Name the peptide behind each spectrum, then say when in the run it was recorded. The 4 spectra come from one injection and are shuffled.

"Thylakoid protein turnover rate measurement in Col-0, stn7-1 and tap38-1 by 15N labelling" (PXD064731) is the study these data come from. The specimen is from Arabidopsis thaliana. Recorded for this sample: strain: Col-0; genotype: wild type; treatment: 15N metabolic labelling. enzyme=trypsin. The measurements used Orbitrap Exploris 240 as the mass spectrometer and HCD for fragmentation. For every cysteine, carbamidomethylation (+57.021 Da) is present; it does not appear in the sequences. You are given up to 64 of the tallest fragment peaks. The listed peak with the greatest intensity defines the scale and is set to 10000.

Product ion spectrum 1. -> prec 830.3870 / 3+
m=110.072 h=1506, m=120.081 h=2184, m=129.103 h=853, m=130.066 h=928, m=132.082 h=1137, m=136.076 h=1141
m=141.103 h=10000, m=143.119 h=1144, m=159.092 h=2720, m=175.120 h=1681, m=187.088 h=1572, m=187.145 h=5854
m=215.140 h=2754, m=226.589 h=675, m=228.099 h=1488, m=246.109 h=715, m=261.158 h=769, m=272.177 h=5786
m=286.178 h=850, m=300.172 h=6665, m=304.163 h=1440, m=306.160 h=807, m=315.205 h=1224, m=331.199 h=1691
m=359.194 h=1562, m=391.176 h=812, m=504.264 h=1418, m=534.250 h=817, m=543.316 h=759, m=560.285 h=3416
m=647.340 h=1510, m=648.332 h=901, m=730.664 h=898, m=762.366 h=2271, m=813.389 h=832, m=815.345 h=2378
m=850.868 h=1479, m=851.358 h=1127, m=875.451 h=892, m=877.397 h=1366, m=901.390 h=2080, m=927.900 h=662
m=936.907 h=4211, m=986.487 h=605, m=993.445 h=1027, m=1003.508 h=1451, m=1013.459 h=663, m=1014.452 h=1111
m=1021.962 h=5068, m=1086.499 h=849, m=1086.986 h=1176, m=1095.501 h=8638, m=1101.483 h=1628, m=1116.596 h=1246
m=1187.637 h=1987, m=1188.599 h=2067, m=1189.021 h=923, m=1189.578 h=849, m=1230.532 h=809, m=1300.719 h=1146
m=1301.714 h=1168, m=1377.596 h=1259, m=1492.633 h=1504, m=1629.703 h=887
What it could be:
  IWFGIATAHDFESHDDITEER (prob. 0.99)
Assignments:
immonium H: 110.072
immonium F: 120.081
immonium W: 159.092
y1: 175.120
internal IT-CO: 187.145
internal IT: 215.140
a2: 272.177
internal IAT: 286.178
b2: 300.172
y2: 304.163
internal WFG: 391.176
b4: 504.264
y4: 534.250
y5: 647.340
y19+++: 730.664
y6: 762.366
y13++: 815.345
y14++: 850.868
y7: 877.397
y15++: 901.390
y16-H2O++: 927.900
y16++: 936.907
y17++: 993.445
y18-NH3++: 1013.459
y8: 1014.452
y18++: 1021.962
y19-H2O++: 1086.499
y19-NH3++: 1086.986
y19++: 1095.501
y9: 1101.483
y10: 1230.532
y11: 1377.596
y12: 1492.633
y13: 1629.703
Another precursor seems to contribute: STGIIAIQLNSGDELK, 2+, precursor 829.96. Ions: b3 246.109, b4 359.194, b6 543.316, y8 875.451, y9 1003.508, y10 1116.596, y11 1187.637, y12 1300.719
tR = 53.5 min

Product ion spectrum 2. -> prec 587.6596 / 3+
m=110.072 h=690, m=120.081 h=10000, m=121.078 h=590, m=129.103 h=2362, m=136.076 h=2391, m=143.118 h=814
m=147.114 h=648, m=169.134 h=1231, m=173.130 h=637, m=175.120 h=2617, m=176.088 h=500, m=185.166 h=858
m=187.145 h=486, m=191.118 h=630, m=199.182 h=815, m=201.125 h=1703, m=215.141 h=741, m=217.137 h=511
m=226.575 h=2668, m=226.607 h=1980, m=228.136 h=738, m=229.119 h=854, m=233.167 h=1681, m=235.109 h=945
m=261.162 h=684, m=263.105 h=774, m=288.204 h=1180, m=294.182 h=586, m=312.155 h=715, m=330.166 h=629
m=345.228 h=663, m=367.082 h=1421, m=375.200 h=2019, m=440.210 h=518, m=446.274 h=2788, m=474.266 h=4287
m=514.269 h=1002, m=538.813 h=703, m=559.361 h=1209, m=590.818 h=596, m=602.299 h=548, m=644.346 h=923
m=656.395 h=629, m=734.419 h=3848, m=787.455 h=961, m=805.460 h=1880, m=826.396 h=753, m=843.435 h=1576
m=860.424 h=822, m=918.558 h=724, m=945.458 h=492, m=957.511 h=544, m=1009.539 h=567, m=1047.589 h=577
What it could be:
  LNASQSLELAFIVAER (prob. 0.99)
Assignments:
immonium F: 120.081
internal SL-CO: 173.130
y1: 175.120
internal SL: 201.125
b2: 228.136
internal FI-CO: 233.167
internal FI: 261.162
y5++: 294.182
internal SLE-H2O: 312.155
internal SLE: 330.166
y3: 375.200
y4: 474.266
b5: 514.269
y6: 734.419
y7-H2O: 787.455
y7: 805.460
b8-NH3: 826.396
b8: 843.435
y8: 918.558
b10-H2O: 1009.539
y9: 1047.589
tR = 73.4 min

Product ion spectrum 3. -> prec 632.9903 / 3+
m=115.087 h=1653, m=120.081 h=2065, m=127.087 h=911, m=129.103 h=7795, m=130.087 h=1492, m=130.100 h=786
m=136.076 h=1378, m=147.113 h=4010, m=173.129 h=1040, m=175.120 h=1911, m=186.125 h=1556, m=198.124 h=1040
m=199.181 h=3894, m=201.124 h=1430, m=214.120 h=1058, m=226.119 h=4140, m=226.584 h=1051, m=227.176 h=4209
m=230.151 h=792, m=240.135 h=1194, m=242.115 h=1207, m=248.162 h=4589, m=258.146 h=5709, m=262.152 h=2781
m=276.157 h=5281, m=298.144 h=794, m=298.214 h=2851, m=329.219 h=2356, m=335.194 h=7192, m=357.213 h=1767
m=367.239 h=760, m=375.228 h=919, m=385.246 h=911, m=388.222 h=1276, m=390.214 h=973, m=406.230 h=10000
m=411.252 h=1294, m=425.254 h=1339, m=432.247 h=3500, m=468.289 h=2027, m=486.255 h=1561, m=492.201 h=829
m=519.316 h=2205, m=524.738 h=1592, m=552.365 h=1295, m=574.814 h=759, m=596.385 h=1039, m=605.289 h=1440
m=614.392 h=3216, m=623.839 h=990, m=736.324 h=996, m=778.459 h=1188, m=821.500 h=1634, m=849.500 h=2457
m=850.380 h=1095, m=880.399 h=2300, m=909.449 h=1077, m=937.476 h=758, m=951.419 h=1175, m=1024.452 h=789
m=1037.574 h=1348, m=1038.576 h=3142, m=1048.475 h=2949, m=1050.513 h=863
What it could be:
  RKPGLPEAPTNMLDDSR (prob. 0.99)
Assignments:
y1: 175.120
y2: 262.152
b8++: 425.254
y4: 492.201
y9++: 524.738
b5: 552.365
y5: 605.289
y6: 736.324
b7: 778.459
a8: 821.500
b8: 849.500
y7: 850.380
y8: 951.419
y9: 1048.475
tR = 29.2 min

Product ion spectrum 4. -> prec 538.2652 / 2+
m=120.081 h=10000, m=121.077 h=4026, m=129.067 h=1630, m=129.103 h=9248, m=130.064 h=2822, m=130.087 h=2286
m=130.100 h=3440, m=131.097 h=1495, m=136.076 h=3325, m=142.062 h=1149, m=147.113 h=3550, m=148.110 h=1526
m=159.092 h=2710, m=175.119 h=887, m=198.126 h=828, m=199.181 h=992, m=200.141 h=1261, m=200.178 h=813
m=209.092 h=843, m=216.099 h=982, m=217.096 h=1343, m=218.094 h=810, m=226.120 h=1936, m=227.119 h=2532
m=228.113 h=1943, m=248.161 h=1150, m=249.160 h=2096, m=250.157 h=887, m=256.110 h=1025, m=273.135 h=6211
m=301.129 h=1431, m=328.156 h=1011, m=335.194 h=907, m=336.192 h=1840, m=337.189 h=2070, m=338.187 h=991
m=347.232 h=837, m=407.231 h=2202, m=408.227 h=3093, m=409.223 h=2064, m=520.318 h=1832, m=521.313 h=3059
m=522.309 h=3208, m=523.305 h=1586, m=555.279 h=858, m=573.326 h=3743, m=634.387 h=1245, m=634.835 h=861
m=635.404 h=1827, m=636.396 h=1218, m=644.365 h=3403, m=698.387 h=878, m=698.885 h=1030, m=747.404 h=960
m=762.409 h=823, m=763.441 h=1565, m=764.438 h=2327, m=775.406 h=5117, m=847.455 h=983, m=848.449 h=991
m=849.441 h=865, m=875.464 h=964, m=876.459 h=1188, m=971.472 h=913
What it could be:
  NWMAPETVK (prob. 0.99)
Assignments:
y1-H2O: 129.103
y1-NH3: 130.087
y1: 147.113
immonium W: 159.092
a2: 273.135
b2: 301.129
y3: 347.232
y5: 573.326
y6: 644.365
y7: 775.406
tR = 29.4 min